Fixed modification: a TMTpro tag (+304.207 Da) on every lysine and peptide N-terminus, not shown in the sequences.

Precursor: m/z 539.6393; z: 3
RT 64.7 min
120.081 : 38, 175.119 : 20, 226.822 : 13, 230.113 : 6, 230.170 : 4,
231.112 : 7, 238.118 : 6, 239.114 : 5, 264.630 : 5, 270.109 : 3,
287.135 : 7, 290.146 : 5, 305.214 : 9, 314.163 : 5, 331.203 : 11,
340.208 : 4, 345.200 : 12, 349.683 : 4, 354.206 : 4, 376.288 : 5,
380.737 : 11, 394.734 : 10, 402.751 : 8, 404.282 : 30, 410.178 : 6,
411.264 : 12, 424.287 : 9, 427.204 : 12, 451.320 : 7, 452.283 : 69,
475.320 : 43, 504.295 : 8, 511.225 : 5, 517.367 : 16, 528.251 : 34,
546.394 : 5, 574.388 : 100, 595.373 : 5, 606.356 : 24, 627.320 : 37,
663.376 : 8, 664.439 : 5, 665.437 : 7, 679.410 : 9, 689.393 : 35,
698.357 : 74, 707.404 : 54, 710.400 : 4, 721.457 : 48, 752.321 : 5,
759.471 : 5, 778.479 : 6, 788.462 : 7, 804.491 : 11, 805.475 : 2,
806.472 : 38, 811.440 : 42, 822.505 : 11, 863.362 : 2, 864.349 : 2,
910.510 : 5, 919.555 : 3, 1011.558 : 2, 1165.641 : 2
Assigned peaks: 698.357 (y6), 452.283 (b1), 707.404 (b4), 811.440 (y7), 806.472 (b5), 120.081 (Imm-F), 627.320 (y5), 689.393 (b4-H2O), 528.251 (y4), 606.356 (b3), 175.119 (y1), 427.204 (y3), 679.410 (a4), 305.214 (whole tag), 424.287 (a1), 788.462 (b5-H2O), 410.178 (y3-NH3), 778.479 (a5), 910.510 (y8), 264.630 (y4(2+)), 511.225 (y4-NH3), 239.114 (internal-TH), 314.163 (y5(2+)), 290.146 (y2), 349.683 (y6(2+)), 919.555 (b6), 1165.641 (y11), 1011.558 (y9)
Best match: FPGTVIAVTHDR
Confidence in the match: 99%
Modifications: only the fixed ones | Molecular formula: C67[13C]7H118N18[15N]2O20 | Calculated monoisotopic mass: 1615.9007 Da | Precursor mass error: -2.8 ppm | Bond coverage: 10 of 11 | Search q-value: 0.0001 | Protein match: Energy-dependent translational throttle protein EttA (ettA, Q6MNC7) | Protein positions: 212-223 | Species: Bdellovibrio bacteriovorus | Precursor neutral mass: 1615.896 Da
Probable second peptide in the scan: VLGANFDGSK, 3+, precursor 539.31. Ions: 451.320 (y1), 517.367 (b2), 574.388 (b3), 595.373 (y3), 710.400 (y4), 759.471 (b5)

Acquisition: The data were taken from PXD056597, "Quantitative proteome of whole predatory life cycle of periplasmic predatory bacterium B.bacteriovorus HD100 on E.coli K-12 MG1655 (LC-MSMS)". The sample was obtained from Bdellovibrio bacteriovorus HD100. Recorded for this sample: strain: HD100 and K-12 MG1655; material: cell pellet; genotype: wild type; medium: Ca/HEPES buffer. Digest: trypsin. Instrument = Orbitrap Fusion Lumos.